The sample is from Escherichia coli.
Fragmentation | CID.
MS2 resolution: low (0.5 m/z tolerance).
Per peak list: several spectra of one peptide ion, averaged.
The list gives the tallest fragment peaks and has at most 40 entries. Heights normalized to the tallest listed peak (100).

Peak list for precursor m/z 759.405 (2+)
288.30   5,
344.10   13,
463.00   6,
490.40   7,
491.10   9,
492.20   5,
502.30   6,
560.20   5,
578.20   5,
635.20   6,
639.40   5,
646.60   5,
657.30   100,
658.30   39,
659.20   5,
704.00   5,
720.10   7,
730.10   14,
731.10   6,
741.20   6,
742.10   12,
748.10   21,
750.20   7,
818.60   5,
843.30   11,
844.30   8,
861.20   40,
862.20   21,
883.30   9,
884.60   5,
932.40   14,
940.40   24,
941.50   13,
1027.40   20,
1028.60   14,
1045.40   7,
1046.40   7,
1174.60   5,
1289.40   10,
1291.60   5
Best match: PMDFSGIIPALQTK
Chance of being right: 0.99
Other candidates: none
Modified residues: none
Calculated monoisotopic mass: 1516.7960 Da
Share of listed intensity explained: 78%
Bond coverage: 8 of 13
Source protein: Glutamine-binding periplasmic protein (glnH, P0AEQ3)
Species: Escherichia coli
Residues the ladder does not order: P1-M2, A10-K14
Labelled peaks:
* 344.10 = b3+
* 463.00 = a4+
* 491.10 = b4+
* 560.20 = y5+
* 578.20 = b5+
* 635.20 = b6+
* 657.30 = y6+
* 658.30 = y6+ 13C
* 720.10 = a7+
* 730.10 = b7-H2O+
* 731.10 = b7-H2O+ 13C
* 748.10 = b7+
* 750.20 = precursor-H2O++
* 843.30 = b8-H2O+
* 861.20 = b8+
* 862.20 = b8+ 13C
* 883.30 = y8+
* 940.40 = y9+
* 941.50 = y9+ 13C
* 1027.40 = y10+
* 1028.60 = y10+ 13C
* 1174.60 = y11+
* 1289.40 = y12+